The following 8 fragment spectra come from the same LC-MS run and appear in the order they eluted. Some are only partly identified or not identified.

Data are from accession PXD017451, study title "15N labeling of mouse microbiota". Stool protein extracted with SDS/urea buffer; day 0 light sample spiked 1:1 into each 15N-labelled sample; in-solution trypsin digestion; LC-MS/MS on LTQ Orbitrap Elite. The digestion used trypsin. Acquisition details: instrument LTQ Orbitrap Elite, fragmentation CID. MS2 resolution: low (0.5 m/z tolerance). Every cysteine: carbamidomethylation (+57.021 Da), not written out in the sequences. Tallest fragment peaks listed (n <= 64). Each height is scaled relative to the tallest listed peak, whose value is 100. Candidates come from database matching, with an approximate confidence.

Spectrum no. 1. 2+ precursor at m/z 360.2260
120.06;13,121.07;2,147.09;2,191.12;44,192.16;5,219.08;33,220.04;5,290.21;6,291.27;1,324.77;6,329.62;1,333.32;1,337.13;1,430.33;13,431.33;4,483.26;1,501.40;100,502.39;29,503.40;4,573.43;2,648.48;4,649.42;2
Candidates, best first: {"AFGALLK": 0.60}
Fragment matches:
120.06	immonium F
191.12	a2
219.08	b2
324.77	y6²⁺
501.40	y5
502.39	y5 iso1
573.43	b6
648.48	y6
649.42	y6 iso1

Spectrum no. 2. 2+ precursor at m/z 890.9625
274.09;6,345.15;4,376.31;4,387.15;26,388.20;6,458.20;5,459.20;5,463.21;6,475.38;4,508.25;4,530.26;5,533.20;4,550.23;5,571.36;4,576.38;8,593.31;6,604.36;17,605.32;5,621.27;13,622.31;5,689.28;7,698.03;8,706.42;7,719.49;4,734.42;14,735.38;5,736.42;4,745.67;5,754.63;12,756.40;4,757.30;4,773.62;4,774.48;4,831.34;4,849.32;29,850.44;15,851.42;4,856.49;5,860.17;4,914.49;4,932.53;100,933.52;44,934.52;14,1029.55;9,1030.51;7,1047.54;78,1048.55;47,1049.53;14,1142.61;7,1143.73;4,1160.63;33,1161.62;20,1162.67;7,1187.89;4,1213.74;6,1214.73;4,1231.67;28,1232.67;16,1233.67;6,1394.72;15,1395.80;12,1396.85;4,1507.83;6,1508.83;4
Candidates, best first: {"CLLYALN(deam)GGVDEVTKK": 0.99}
PTMs: deamidation on N7; Formula: C78H129N19O26S; Monoisotopic mass: 1779.9077 Da; Precursor error: +1.5 ppm; Explained intensity: 82%; Cleavages seen: 10 of 15; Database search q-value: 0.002
Fragment matches:
274.09	b2
376.31	y3
387.15	b3
388.20	b3 iso1
475.38	y4
533.20	b4-NH3
550.23	b4
593.31	a5
604.36	y5
605.32	y5 iso1
621.27	b5
622.31	b5 iso1
698.03	y13²⁺
706.42	a6
719.49	y6
734.42	b6
735.38	b6 iso1
754.63	y14²⁺
831.34	b7-H2O
849.32	b7
850.44	b7 iso1
914.49	y9-H2O
932.53	y9
933.52	y9 iso1
1029.55	y10-H2O
1047.54	y10
1048.55	y10 iso1
1142.61	y11-H2O
1143.73	y11-H2O iso1
1160.63	y11
1161.62	y11 iso1
1213.74	y12-H2O
1231.67	y12
1232.67	y12 iso1
1394.72	y13
1395.80	y13 iso1
1507.83	y14
1508.83	y14 iso1

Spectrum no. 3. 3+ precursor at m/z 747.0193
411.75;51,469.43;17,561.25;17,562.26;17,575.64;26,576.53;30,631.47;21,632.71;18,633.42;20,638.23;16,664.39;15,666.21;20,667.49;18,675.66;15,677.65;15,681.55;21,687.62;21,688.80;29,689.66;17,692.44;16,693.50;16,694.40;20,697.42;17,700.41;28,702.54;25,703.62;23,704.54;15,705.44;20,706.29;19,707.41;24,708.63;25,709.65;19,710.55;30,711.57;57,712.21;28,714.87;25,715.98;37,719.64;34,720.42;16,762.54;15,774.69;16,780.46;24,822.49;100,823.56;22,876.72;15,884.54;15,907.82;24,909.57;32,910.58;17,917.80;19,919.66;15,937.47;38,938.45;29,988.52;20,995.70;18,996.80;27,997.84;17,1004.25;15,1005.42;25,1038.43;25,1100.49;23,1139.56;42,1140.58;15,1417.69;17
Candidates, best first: {"IN(deam)GFTFVETEYDPYTNTVK": 0.80}
Fragment matches:
411.75	y7²⁺
469.43	y8²⁺
561.25	b10-H2O²⁺
700.41	b12-H2O²⁺
707.41	y6-H2O
780.46	b7
822.49	y7
823.56	y7 iso1
909.57	b8
910.58	b8 iso1
937.47	y8
938.45	y8 iso1
988.52	b17-H2O²⁺
1100.49	y9
1139.56	b10
1140.58	b10 iso1
1417.69	b12

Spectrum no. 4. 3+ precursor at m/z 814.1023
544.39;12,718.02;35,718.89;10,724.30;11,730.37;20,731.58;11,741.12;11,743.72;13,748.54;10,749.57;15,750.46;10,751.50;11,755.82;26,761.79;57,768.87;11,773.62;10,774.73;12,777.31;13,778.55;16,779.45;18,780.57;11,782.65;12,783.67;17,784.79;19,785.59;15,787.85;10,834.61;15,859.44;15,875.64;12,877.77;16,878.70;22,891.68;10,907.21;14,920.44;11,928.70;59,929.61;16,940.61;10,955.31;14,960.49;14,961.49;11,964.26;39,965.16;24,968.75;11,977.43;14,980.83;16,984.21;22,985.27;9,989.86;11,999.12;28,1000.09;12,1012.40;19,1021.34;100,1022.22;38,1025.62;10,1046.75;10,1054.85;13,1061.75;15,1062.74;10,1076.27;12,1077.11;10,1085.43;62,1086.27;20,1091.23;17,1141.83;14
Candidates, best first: not identified

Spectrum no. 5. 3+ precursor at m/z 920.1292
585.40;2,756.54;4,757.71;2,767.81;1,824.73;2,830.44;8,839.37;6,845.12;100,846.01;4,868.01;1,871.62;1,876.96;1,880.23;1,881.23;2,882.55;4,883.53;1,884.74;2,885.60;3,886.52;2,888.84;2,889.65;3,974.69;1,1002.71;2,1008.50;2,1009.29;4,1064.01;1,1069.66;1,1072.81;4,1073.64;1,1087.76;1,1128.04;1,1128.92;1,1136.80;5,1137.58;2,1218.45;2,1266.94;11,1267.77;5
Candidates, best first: {"ILPYQQGDFEALYEALEGNPVTIR, carrying a sodium ion in place of a proton (+21.982 Da) at an undetermined site": 0.40}
Fragment matches:
756.54	y7
757.71	y7 iso1
845.12	b14²⁺
881.23	b15²⁺
885.60	y8
886.52	y8 iso1
1008.50	y18²⁺
1072.81	y19²⁺
1218.45	y21²⁺
1266.94	y22²⁺

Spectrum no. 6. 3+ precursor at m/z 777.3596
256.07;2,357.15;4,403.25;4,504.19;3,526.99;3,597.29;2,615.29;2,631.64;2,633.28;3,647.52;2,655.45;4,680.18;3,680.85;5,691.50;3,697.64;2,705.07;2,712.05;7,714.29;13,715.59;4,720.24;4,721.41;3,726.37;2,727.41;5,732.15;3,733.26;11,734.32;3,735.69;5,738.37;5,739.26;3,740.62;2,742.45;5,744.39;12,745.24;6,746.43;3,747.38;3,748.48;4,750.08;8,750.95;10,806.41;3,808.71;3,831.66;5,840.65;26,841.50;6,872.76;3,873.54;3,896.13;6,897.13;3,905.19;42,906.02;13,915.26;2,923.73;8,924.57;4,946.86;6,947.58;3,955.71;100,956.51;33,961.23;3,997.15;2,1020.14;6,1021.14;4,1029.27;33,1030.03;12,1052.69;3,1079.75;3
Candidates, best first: {"N(deam)GTFTEEQIQEFVDHFIM(ox)K": 0.85}
PTMs: deamidation on N1 and oxidation on M18; Formula: C104H152N24O35S; Monoisotopic mass: 2329.0573 Da; Precursor error: -0.1 ppm; Explained intensity: 50%; Cleavages seen: 8 of 18
Fragment matches:
256.07	b3-H2O
504.19	b5-H2O
633.28	b6-H2O
655.45	y10²⁺
691.50	y5
712.05	y11²⁺
714.29	y17-H2O³⁺
733.26	y18-H2O³⁺
806.41	y6
840.65	y13²⁺
905.19	y14²⁺
955.71	y15²⁺
1029.27	y16²⁺

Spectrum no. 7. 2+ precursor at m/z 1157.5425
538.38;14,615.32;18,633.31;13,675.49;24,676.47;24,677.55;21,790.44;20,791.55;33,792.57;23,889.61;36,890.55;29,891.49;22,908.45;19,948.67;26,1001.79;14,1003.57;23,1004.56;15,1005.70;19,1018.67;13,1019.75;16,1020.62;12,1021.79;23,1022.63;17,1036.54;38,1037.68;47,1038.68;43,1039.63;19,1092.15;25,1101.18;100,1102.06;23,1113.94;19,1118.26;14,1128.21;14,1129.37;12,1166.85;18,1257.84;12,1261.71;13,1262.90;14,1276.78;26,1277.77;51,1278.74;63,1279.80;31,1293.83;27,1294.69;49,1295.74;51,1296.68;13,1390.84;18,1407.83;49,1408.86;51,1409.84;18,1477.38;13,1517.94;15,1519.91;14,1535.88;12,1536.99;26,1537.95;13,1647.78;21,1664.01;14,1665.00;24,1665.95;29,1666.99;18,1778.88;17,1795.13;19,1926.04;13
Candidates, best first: {"NGTFTEEQIQ(deam)EFVDHFIMK": 0.50, "N(deam)GTFTEEQIQEFVDHFIMK": 0.30}
Fragment matches for the leading candidate:
538.38	y4
633.31	b6-NH3
675.49	y5
790.44	y6
889.61	y7
1003.57	b9-NH3
1004.56	b9-NH3 iso1
1018.67	y8-H2O
1020.62	b9
1021.79	y16²⁺
1036.54	y8
1261.71	b11-NH3
1278.74	b11
1279.80	b11 iso1
1294.69	y10
1407.83	y11
1408.86	y11 iso1
1535.88	y12
1665.00	y13
1665.95	y13 iso1

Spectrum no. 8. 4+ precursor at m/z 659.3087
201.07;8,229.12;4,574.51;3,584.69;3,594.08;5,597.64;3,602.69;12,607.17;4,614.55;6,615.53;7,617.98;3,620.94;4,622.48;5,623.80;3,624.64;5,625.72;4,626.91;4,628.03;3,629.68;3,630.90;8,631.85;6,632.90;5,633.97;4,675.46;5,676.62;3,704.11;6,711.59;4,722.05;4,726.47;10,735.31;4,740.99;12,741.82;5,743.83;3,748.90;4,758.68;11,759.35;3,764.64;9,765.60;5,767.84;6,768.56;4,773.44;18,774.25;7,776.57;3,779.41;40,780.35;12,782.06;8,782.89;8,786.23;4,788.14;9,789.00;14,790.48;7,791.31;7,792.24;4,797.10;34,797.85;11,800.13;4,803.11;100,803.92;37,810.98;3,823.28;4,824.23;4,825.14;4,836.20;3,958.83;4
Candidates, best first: none found